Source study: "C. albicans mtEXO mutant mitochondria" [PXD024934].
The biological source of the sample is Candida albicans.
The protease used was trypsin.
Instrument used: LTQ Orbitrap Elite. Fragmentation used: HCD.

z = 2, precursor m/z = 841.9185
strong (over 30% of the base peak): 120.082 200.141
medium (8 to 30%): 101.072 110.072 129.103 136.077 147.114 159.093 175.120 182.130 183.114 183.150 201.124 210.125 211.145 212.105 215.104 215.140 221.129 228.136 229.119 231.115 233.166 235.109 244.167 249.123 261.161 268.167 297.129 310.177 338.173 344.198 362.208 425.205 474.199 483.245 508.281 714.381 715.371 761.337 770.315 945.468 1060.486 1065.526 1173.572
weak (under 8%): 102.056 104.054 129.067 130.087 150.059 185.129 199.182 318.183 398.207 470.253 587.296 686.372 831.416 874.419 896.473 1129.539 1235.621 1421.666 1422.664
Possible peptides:
1. FITFLDAIYDNHGR picked at isotope +1 (fairly confident, 90%)
Modifications: none
Bonds covered: 9 of 13
Precursor neutral mass: 1681.822 Da (M+1 peak)
Order taken from the database: F1-I2, Y9-D10, N11-G13
Marked peaks:
ion	m/z
Imm-H	110.072
Imm-F	120.082
Imm-Y	136.077
y1+	175.120
a2+	233.166
b2+	261.161
b3-H2O+	344.198
b3+	362.208
y4+	483.245
y10++	587.296
y6+	761.337
y7+	874.419
y8+	945.468
y9+	1060.486
y10+	1173.572
y12+	1421.666
y12+ isotope	1422.664